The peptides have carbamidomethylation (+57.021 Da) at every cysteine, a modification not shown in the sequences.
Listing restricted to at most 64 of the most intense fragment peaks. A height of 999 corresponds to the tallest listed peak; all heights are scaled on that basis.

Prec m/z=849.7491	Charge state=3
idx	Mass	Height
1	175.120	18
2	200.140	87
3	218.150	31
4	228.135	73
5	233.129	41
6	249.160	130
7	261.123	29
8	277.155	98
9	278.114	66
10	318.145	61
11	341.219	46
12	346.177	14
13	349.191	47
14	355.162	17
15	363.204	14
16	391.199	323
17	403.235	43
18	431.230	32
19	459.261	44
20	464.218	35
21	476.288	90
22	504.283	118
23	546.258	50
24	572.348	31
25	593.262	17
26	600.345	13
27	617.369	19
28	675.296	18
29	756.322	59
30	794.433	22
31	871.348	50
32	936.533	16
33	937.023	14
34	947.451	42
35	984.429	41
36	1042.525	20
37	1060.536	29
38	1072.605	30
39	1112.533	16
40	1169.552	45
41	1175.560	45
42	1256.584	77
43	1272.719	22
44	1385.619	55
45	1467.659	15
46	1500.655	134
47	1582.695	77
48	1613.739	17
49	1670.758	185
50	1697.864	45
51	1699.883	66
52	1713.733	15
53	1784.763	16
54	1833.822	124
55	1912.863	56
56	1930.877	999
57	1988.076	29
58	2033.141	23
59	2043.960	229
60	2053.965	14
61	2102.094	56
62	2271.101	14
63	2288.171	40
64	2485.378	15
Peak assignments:
* 218.150 = y2
* 349.191 = y3
* 464.218 = y4
* 593.262 = y5
* 756.322 = y6
* 871.348 = y7
* 984.429 = y8
* 1112.533 = y9
* 1169.552 = y10
* 1256.584 = y11
* 1385.619 = y12
* 1500.655 = y13
* 1613.739 = y14
* 1670.758 = y15
* 1833.822 = y16
* 1930.877 = y17
* 2043.960 = y18
* 2271.101 = y20
* 277.155 = b2
* 391.199 = b3
* 504.283 = b4
* 617.369 = b5
* 1042.525 = b18²⁺
* 200.140 = y2-H2O
* 1912.863 = y17-H2O
* 600.345 = b5-NH3
* 249.160 = a2
* 363.204 = a3
* 476.288 = a4
* 228.135 = NI internal
* 233.129 = PY-CO internal
* 261.123 = PY internal
* 278.114 = YN internal
* 318.145 = PYG internal
* 341.219 = NII internal
* 431.230 = IPYG internal
* 546.258 = PYGID internal
* 675.296 = PYGIDE internal
Candidate sequences:
1. LYNIIPYGIDESGKIDYEDMAK (confidence 99%)
Monoisotopic mass: 2546.2251 Da | Matched intensity: 82% | Bond coverage: 19 of 21 | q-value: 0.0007 | Precursor neutral mass: 2546.225 Da | Residues whose order the peaks leave open: L1-Y2, A21-K22

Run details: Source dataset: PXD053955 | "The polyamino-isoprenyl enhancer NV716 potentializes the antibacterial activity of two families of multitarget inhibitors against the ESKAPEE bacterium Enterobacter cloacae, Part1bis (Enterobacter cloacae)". The specimen is from Enterobacter cloacae. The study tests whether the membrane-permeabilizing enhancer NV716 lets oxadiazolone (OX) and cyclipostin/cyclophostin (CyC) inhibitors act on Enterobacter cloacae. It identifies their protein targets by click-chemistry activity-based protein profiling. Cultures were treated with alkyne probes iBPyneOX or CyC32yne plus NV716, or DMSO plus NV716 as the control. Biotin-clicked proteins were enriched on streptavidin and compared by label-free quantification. Conditions of this sample: strain: ATCC 23355; material: cell lysate; extract: streptavidin enrichment of click-labelled proteins. The protease used was trypsin. Measurements were performed with Q Exactive Plus as the instrument. The peak lists were processed by MaxQuant, which moves fragments of known charge to their 1+ m/z.